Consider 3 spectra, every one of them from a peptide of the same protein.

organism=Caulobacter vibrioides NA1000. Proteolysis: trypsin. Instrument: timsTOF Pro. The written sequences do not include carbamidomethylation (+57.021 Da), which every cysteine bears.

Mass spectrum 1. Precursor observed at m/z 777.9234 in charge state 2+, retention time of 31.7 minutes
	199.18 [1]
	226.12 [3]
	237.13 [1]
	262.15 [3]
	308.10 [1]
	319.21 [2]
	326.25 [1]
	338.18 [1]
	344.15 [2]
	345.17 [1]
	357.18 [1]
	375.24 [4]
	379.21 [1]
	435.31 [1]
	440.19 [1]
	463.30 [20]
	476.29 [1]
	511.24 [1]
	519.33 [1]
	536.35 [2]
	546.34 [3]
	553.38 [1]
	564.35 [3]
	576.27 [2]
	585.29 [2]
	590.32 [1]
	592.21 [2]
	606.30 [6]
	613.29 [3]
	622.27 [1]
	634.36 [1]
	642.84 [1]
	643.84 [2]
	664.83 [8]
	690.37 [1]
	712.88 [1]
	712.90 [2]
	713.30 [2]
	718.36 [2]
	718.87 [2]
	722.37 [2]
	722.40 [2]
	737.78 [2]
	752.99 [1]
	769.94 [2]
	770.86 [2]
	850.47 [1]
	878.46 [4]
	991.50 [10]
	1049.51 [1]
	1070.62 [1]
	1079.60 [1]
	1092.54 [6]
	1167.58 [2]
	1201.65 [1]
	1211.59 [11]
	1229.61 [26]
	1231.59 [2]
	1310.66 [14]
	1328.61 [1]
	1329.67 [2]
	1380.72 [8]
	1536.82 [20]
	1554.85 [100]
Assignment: IIVHTNWTNTISR (99%)
Explained peaks: p = 1554.85; y10 = 1229.61; b4 = 463.30; y11-H2O = 1310.66; y10-H2O = 1211.59; y8 = 991.50; y11^2 = 664.83; b12 = 1380.72; y10-H2O^2 = 606.30; y9 = 1092.54; y3 = 375.24; b5-H2O = 546.34; b5 = 564.35; y2 = 262.15; a2 = 199.18; int VHT = 338.18; y5 = 590.32; y4 = 476.29; y12-NH3^2 = 712.88; b3 = 326.25; a4 = 435.31

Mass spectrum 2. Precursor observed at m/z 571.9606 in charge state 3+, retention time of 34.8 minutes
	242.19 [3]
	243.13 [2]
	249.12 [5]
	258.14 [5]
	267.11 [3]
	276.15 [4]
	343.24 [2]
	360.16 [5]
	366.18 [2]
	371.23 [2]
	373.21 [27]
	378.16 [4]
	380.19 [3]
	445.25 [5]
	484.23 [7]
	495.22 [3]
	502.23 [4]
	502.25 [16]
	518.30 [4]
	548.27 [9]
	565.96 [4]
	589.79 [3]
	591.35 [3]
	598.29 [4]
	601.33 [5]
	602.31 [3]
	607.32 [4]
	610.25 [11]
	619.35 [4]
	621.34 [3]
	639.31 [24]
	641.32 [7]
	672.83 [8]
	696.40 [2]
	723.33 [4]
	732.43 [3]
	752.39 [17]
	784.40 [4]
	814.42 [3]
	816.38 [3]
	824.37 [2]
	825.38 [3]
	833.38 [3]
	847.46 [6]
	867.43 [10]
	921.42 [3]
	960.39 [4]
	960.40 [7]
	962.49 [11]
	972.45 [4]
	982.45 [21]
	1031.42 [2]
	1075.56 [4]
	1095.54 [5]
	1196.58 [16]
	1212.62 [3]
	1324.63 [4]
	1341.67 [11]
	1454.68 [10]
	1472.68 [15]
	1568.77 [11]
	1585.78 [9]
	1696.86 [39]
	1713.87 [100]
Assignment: KIEFTLDDLHEPEK (99%)
Explained peaks: p = 1713.87; y3 = 373.21; y5 = 639.31; y8 = 982.45; y6 = 752.39; y10 = 1196.58; y4 = 502.25; y12 = 1472.68; y13-NH3 = 1568.77; b11 = 1341.67; b8 = 962.49; y12-H2O = 1454.68; y7 = 867.43; y9^2 = 548.27; y13 = 1585.78; y4-H2O = 484.23; b7 = 847.46; y9 = 1095.54; y2-H2O = 258.14; int EFT-H2O = 360.16; b5-H2O = 601.33; int FT = 249.12; b10-NH3^2 = 598.29; y2 = 276.15; b9 = 1075.56; int EFT = 378.16; b11-NH3 = 1324.63; b5 = 619.35; b4 = 518.30; p-H2O^3 = 565.96; b13^2 = 784.40; b6 = 732.43; a5 = 591.35; y10-H2O^2 = 589.79; b5-NH3 = 602.31; b10 = 1212.62; int LHE = 380.19; int HE = 267.11; b2 = 242.19; b3 = 371.23; a3 = 343.24; int DLH = 366.18

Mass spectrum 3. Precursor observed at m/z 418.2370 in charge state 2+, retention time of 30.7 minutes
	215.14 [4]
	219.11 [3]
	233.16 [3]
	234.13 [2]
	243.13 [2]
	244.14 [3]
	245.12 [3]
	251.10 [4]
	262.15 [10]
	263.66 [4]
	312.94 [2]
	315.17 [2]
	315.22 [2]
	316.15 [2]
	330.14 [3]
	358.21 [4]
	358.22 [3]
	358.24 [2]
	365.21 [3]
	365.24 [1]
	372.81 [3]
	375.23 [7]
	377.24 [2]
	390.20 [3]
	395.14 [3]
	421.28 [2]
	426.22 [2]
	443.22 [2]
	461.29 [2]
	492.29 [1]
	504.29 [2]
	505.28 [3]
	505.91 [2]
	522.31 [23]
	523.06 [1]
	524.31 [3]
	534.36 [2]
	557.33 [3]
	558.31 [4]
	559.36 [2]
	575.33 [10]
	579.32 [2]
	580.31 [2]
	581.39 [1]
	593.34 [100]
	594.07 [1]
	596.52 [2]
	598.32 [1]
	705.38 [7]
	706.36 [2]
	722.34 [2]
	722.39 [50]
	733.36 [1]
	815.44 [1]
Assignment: LEAFLSR (99%)
Explained peaks: y5 = 593.34; y6 = 722.39; y4 = 522.31; y2 = 262.15; y5-H2O = 575.33; y3 = 375.23; y3-NH3 = 358.21; a2 = 215.14; y4-NH3 = 505.28; int AF = 219.11; y2-H2O = 244.14; b2 = 243.13; b4-H2O = 443.22; y4-H2O = 504.29

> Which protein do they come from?
site-specific DNA-methyltransferase (adenine-specific) (CCNA_00869, A0A0H3C6H9).

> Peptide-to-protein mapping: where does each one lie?
IIVHTNWTNTISR (110-122), KIEFTLDDLHEPEK (123-136), LEAFLSR (397-403).

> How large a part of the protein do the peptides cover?
34 of its 985 residues (3%).